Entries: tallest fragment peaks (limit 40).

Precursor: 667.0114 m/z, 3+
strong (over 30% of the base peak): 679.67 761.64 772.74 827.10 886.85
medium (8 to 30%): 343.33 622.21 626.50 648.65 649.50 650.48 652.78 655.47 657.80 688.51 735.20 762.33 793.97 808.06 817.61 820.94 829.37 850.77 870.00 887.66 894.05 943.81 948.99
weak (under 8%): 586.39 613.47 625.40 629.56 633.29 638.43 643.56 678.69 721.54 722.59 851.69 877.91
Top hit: LNDLE(cam)DALQQAKEDLAR 0.60; alternatively LNDLED(cam)ALQQAKEDLAR 0.15
The fragments leave the site open.
Matched peaks under the best match:
343.33  b3
622.21  y11++
625.40  b5-NH3
629.56  y16+++
679.67  y12++
772.74  y13++
820.94  b14++
829.37  y14++
886.85  y15++
943.81  y16++

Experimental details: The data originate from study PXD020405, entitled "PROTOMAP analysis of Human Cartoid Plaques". Sampled organism(s): Homo sapiens. Conditions of this sample: material: carotid atherosclerotic plaque tissue; clinical group: carotid atherosclerosis; method: SDS-PAGE in-gel tryptic digest, label-free LC-MS/MS; fraction: gel band 1. Digestion was done with trypsin. Acquired with CID fragmentation. Fragment masses are of low resolution, good to about 0.5 m/z.